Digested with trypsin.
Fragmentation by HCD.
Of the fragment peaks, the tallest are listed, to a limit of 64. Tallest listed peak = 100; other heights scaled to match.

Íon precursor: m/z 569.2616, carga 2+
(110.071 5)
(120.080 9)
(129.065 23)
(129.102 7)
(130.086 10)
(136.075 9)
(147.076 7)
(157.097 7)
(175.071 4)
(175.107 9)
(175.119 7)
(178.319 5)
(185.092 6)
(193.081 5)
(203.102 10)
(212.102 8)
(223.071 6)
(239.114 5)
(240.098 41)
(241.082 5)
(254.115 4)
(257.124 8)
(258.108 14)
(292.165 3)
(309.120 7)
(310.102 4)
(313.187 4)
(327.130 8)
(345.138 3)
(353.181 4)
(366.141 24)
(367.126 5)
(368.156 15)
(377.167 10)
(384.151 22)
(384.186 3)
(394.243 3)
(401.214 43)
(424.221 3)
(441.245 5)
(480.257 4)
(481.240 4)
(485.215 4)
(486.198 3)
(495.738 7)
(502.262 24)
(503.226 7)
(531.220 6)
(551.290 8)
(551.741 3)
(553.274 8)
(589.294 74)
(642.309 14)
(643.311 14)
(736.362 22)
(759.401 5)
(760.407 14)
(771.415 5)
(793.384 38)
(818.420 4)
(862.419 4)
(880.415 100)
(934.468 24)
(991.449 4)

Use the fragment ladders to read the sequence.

The 2+ precursor at m/z 569.2616 corresponds to a neutral mass of 1136.509 Da.

y ladder, read from the C-terminal end, beginning with water plus a proton (19.018):
y1 175.119: +156.101 = R
y3 401.214: +226.095 = possibly E + P (order not shown)
y4 502.262: +101.048 = T
y5 589.294: +87.032 = S
y6 736.362: +147.068 = F
y7 793.384: +57.022 = G
y8 880.415: +87.031 = S
Subtracting the last y ion from MH+: 257.10 = possibly A + W, or E + Q (order not shown)

b fragments, read from the N-terminus, starting with one proton (1.007):
b2 258.108: +257.101 = possibly A + W, or E + Q (order not shown)
b3 345.138: +87.030 = S

Partial sequence: [257.101 Da]SGFST[226.095 Da]R.

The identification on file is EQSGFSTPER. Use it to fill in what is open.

The gap of 257.101 is EQ, calculated 257.101.
The gap of 226.095 is PE, calculated 226.095.
The peptide's calculated mass is 1136.510 Da.

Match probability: 0.99
Labelled peaks:
175.119: y1
401.214: y3
502.262: y4
589.294: y5
736.362: y6
793.384: y7
880.415: y8
258.108: b2
345.138: b3
384.186: y3-NH3
991.449: y9-NH3
495.738: y9-H2O 2+
240.098: b2-H2O
241.082: b2-NH3
327.130: b3-H2O
384.151: b4-H2O
531.220: b5-H2O
120.080: imm(F)